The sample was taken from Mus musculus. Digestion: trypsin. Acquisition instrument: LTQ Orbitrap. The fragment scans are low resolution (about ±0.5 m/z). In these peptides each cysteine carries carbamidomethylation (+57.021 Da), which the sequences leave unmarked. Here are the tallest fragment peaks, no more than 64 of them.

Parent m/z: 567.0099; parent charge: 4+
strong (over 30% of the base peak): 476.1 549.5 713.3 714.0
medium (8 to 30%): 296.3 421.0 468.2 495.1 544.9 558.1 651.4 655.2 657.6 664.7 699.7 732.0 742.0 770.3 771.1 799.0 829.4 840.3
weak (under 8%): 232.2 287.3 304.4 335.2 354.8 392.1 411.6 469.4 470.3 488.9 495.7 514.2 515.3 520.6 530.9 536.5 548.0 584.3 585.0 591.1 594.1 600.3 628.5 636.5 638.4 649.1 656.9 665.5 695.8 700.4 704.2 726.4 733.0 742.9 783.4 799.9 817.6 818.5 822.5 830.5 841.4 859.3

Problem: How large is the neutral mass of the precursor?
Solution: 2264.010 Da; that is (m/z − 1.00728) times 4.

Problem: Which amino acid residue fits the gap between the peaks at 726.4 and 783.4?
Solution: The two peaks differ by 57.0; this matches glycine (G), residue mass 57.0.

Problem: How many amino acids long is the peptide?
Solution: Peptide length = 24 residues.

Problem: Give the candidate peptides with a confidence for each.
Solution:
1. APK[+6.0201]PDGPGGGPGGSHMGGNYGDDR[+6.0201] (prob. 99%)

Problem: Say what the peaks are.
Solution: 476.1: y14+++ | 713.3: y14++ | 840.3: b10 | 799.0: y17++ | 495.1: y15+++ | 742.0: y15++ | 655.2: y21+++ | 657.6: b22+++ | 296.3: y2 | 770.3: y16++ | 699.7: y22+++ | 421.0: b10++ | 651.4: b7-H2O | 468.2: y4 | 664.7: y13++ | 841.4: b10 isotope | 783.4: b9 | 726.4: b8 | 859.3: y8

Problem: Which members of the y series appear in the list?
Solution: y2, y4, y8, y13, y14, y15, y16, y17, y21 and y22.

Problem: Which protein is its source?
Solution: RNA-binding protein FUS (Fus, P56959), residues 442 to 465; number of other genes with the same peptide: 2.

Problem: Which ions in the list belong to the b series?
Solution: b8, b9, b10 and b22.

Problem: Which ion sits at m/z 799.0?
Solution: The ion y17++ accounts for m/z 799.0: the last 17 residues (GGGPGGSHMGGNYGDDR), charge 2+.